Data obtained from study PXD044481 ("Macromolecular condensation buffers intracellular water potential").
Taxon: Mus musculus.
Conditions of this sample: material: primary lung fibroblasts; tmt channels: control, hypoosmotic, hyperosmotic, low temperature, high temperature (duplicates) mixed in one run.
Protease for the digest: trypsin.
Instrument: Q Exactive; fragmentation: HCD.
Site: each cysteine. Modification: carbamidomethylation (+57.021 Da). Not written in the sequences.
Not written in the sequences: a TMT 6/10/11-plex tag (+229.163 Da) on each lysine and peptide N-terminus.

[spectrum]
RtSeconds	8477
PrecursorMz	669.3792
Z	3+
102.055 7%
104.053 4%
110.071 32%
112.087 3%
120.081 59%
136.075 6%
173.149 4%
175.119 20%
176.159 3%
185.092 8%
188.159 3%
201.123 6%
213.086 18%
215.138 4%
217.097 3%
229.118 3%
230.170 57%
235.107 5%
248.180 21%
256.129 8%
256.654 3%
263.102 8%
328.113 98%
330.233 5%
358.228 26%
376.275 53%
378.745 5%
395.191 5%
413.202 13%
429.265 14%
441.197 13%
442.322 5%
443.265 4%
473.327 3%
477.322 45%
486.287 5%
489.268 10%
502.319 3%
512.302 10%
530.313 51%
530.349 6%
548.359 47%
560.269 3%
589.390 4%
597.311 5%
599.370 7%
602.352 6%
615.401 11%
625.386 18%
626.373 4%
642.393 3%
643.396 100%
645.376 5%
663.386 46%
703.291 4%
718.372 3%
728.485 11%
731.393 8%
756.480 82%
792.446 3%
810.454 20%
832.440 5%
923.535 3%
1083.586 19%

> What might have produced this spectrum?
1. QATLIPDDLFDATK: very high, 99%

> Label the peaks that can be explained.
120.081 (immonium F) | 185.092 (internal PD-CO) | 201.123 (internal DL-CO) | 213.086 (internal PD) | 215.138 (internal TL) | 229.118 (internal DL) | 230.170 (cleaved tag) | 235.107 (internal FD-CO) | 263.102 (internal FD) | 328.113 (internal PDD) | 330.233 (a1) | 358.228 (b1) | 376.275 (y1) | 429.265 (b2) | 441.197 (internal IPDD) | 477.322 (y2) | 502.319 (a3) | 512.302 (b3-H2O) | 530.313 (b3) | 530.349 (y3-H2O) | 548.359 (y3) | 615.401 (a4) | 625.386 (b4-H2O) | 626.373 (b4-NH3) | 643.396 (b4) | 645.376 (y4-H2O) | 663.386 (y4) | 703.291 (internal PDDLFD) | 728.485 (a5) | 756.480 (b5) | 792.446 (y5-H2O) | 810.454 (y5) | 923.535 (y6) | 1083.586 (b8)

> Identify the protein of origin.
Leucine-rich repeat-containing protein 40 (Lrrc40, Q9CRC8), residues 410 to 423.